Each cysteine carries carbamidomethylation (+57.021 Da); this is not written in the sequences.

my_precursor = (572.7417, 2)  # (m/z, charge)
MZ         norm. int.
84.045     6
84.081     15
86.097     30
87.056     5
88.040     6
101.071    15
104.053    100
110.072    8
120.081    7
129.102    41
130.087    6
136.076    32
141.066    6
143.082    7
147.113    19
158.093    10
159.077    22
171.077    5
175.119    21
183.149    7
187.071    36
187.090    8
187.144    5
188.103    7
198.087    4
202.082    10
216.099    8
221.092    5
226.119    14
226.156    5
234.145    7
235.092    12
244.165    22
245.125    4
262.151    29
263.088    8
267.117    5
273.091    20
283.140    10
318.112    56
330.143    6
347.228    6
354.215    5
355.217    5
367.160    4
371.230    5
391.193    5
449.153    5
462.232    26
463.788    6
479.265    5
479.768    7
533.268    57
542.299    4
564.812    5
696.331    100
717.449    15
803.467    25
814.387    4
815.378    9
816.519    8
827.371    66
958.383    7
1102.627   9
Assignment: DAMMYAAESR [very strong]
Modifications: none; Error: -0.0 ppm; Backbone bonds with an ion: 8 of 9; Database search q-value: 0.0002; Protein match: Clathrin heavy chain (NEMVEDRAFT_v1g163153, A7RVC0); Residues: 1537-1546
Matched peaks: {"84.045": "immonium E-H2O", "88.040": "a_1", "104.053": "immonium M", "136.076": "immonium Y", "143.082": "int AA", "158.093": "y_1-NH3", "159.077": "a_2", "175.119": "y_1", "187.071": "b_2", "235.092": "int MM-CO", "245.125": "y_2-NH3", "262.151": "y_2", "263.088": "int MM", "318.112": "b_3", "391.193": "y_3", "449.153": "b_4", "462.232": "y_4", "533.268": "y_5", "696.331": "y_6", "827.371": "y_7"}

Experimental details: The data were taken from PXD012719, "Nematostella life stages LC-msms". The sample material stems from Nematostella vectensis. The digesting enzyme was trypsin. Spectrometer: Q Exactive. Processing: isotope clusters collapsed and converted to charge 1; other peaks left as measured.